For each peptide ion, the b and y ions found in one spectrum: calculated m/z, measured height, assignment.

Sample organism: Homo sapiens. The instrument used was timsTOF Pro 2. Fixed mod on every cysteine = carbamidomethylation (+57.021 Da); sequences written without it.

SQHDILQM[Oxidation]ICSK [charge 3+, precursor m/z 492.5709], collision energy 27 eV
347.680[56.4] [b6^2+]; 391.680[68.8] [y6^2+]; 394.175[84.9] [y3]; 411.709[52.3] [b7^2+]; 468.184[76.3] [b4]; 485.227[49.2] [b8^2+]
507.260[70.4] [y4]; 581.268[100.0] [b5]; 654.295[80.8] [y5]; 694.352[35.6] [b6]; 782.354[23.3] [y6]; 822.410[39.4] [b7]
969.446[26.2] [b8]

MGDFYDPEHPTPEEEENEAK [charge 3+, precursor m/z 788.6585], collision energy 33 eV
304.096[49.4] [b3]; 451.165[48.5] [b4]; 537.733[44.3] [y9^2+]; 590.278[16.9] [y5]; 614.228[52.7] [b5]; 636.783[53.2] [y11^2+]
645.758[70.0] [b11^2+]; 705.313[47.7] [y12^2+]; 719.321[44.3] [y6]; 729.255[62.9] [b6]; 769.834[61.2] [y13^2+]; 818.360[100.0] [y14^2+]
823.327[64.6] [b14^2+]; 848.363[47.7] [y7]; 875.874[65.0] [y15^2+]; 887.849[86.5] [b15^2+]; 957.405[77.6] [y16^2+]; 1030.940[51.1] [y17^2+]
1074.459[38.8] [y9]; 1088.453[65.4] [y18^2+]; 1092.409[38.8] [b9]; 1116.964[50.2] [y19^2+]; 1272.559[20.3] [y11]

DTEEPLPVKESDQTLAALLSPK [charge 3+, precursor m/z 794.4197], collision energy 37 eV
331.198[36.1] [y3]; 346.124[85.6] [b3]; 444.282[49.2] [y4]; 475.167[100.0] [b4]; 521.319[84.8] [y10^2+]; 557.366[38.9] [y5]
685.304[30.7] [b6]; 699.440[30.3] [y7]; 785.368[80.3] [b14^2+]; 812.524[56.2] [y8]; 848.978[22.9] [y16^2+]; 913.572[40.6] [y9]
954.046[85.3] [y18^2+]

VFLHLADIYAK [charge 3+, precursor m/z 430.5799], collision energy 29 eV
381.213[100.0] [y3]; 465.756[72.0] [y8^2+]; 494.297[31.5] [y4]; 522.298[22.3] [y9^2+]; 572.313[11.4] [b10^2+]; 595.832[41.3] [y10^2+]
609.324[28.0] [y5]; 680.361[45.1] [y6]; 793.445[27.2] [y7]; 796.435[23.6] [b7]; 930.504[17.7] [y8]

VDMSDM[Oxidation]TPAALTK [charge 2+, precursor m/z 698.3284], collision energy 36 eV
548.202[71.9] [b5]; 600.372[100.0] [y6]; 701.419[69.9] [y7]; 848.455[63.4] [y8]; 893.338[46.4] [b8]; 963.482[74.5] [y9]
1035.412[53.6] [b10]; 1050.514[84.3] [y10]; 1249.544[28.1] [b12]

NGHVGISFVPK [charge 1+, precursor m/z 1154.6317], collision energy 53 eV
244.166[10.4] [y2]; 309.131[33.9] [b3]; 408.199[62.2] [b4]; 465.220[78.2] [b5]; 490.302[43.9] [y4]; 577.334[46.1] [y5]
578.305[45.0] [b6]; 665.337[38.2] [b7]; 747.440[58.9] [y7]; 812.405[25.0] [b8]; 846.508[35.4] [y8]; 911.473[100.0] [b9]
983.567[31.8] [y9]; 1008.526[22.5] [b10]

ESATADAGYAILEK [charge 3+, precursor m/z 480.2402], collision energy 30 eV
251.665[95.8] [y4^2+]; 276.155[58.3] [y2]; 288.119[47.7] [b3]; 389.239[78.2] [y3]; 502.324[28.7] [y4]; 573.361[100.0] [y5]
646.268[28.7] [b7]; 736.424[20.8] [y6]; 793.445[38.0] [y7]; 864.483[62.5] [y8]; 979.509[70.4] [y9]

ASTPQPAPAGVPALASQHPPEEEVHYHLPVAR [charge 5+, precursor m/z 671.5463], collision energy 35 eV
346.714[100.0] [y6^2+]; 357.177[46.7] [b4]; 442.277[64.3] [y4]; 485.235[67.8] [b5]; 496.775[54.8] [y8^2+]; 555.361[42.4] [y5]
610.830[60.4] [y10^2+]; 653.325[54.4] [b7]; 675.352[37.8] [y11^2+]; 692.420[31.8] [y6]; 739.873[45.6] [y12^2+]; 788.399[68.6] [y13^2+]
821.415[37.1] [b9]; 836.926[34.3] [y14^2+]; 855.484[37.1] [y7]; 878.437[27.6] [b10]; 905.455[70.7] [y15^2+]; 977.505[30.0] [b11]
992.542[29.7] [y8]; 1013.000[42.4] [y17^2+]; 1074.558[35.7] [b12]; 1091.611[29.7] [y9]; 1220.653[42.0] [y10]; 1349.696[34.3] [y11]

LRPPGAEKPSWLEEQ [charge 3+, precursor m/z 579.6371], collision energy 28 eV
270.192[12.5] [b2]; 276.119[76.9] [y2]; 367.245[37.1] [b3]; 405.162[46.6] [y3]; 592.357[52.6] [b6]; 610.333[49.6] [b11^2+]
666.875[100.0] [b12^2+]; 721.399[58.0] [b7]; 731.396[46.2] [b13^2+]; 795.917[53.4] [b14^2+]; 849.494[32.2] [b8]; 888.410[62.5] [y7]

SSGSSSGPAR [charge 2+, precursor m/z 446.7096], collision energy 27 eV
406.157[67.4] [b5]; 487.262[55.2] [y5]; 574.294[64.1] [y6]; 661.326[47.5] [y7]; 718.348[100.0] [y8]; 805.380[6.1] [y9]

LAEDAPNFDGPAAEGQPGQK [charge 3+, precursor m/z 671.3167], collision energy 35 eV
332.193[39.1] [y3]; 429.198[90.5] [b4]; 429.246[100.0] [y4]; 443.225[16.2] [y9^2+]; 491.751[35.8] [y10^2+]; 500.235[78.3] [b5]
520.262[36.1] [y11^2+]; 557.304[33.0] [y5]; 597.288[30.9] [b6]; 614.326[56.9] [y6]; 711.331[42.2] [b7]; 743.368[92.0] [y7]
756.857[49.9] [y15^2+]; 814.405[76.1] [y8]; 858.399[25.1] [b8]; 885.442[29.3] [y9]; 973.426[29.7] [b9]; 982.495[62.7] [y10]
1030.448[32.7] [b10]; 1039.517[38.2] [y11]; 1127.500[28.1] [b11]; 1154.544[3.1] [y12]